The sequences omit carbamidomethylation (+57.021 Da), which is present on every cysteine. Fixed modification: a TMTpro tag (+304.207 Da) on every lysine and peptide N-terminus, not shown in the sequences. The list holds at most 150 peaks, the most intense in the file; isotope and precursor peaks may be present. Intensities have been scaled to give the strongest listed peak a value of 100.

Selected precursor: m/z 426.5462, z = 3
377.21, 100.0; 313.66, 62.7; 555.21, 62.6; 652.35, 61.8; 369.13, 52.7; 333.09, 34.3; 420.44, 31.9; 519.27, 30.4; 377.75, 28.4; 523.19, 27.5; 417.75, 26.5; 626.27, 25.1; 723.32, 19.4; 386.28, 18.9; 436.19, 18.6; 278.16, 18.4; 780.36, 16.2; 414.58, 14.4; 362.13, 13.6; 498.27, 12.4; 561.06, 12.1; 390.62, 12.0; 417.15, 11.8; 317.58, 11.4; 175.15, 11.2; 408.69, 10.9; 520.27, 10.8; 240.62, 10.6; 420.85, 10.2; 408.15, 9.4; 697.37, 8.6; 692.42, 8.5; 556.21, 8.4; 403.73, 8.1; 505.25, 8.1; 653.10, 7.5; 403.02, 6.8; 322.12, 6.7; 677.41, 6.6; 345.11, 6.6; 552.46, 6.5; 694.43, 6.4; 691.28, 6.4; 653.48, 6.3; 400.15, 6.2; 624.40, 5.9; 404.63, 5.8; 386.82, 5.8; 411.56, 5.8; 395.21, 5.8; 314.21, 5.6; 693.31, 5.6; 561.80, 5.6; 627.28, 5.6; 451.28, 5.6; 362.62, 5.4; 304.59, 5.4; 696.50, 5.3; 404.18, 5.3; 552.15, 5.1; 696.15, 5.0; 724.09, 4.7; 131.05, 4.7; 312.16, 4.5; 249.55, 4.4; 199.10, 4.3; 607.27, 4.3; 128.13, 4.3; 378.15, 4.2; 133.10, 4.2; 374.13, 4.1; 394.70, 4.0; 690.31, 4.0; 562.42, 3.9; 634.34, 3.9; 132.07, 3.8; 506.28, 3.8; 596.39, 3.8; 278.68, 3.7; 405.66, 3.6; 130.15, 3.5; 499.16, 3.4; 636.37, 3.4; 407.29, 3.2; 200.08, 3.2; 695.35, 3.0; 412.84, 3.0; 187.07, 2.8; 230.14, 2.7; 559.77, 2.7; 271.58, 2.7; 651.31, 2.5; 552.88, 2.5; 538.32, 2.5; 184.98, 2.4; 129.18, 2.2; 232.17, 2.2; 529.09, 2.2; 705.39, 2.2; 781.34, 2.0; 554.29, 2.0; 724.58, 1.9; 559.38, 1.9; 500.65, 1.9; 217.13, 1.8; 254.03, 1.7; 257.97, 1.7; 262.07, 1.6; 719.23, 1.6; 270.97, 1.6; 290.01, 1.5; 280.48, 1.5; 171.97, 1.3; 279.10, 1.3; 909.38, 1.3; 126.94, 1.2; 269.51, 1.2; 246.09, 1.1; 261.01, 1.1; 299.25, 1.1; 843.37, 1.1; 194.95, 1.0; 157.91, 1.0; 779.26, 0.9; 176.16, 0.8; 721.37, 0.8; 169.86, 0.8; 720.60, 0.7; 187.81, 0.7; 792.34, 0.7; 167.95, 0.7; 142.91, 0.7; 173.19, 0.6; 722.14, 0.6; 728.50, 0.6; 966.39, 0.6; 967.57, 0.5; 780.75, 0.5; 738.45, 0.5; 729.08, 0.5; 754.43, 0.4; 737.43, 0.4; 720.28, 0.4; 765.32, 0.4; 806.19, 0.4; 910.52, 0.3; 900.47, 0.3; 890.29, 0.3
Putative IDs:
1. MSEAGEGHR (confidence 99%)
Molecular formula: C45[13C]7H85N15[15N]2O18S; Matched intensity: 43%; Bond coverage: 8 of 8; Species: Streptomyces formicae; Neutral mass: 1276.617 Da; Residues whose order the peaks leave open: none
Peak labels: y1 at 175.15, y4-H2O 2+ at 240.62, y4 2+ at 249.55, y5 2+ at 278.16, y2 at 312.16, y6 2+ at 313.66, b4 2+ at 362.13, y3 at 369.13, b5 2+ at 390.62, a1 at 408.15, precursor-H2O 3+ at 420.44, b1 at 436.19, y4 at 498.27, y4 13C at 499.16, b2-H2O at 505.25, b2 at 523.19, y5 at 555.21, y5 13C at 556.21, y6 at 626.27, y6 13C at 627.28, b3 at 652.35, b4 at 723.32, b5 at 780.36

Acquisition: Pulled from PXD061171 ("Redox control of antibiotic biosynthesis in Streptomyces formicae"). The sample originates from Streptomyces formicae. Experimental condition: material: whole-cell biomass; medium: SFM agar; time: 5 days growth. Digestion was done with trypsin. MS2 spectra: CID, acquired on Orbitrap Eclipse. MS2 resolution: low (0.5 m/z tolerance).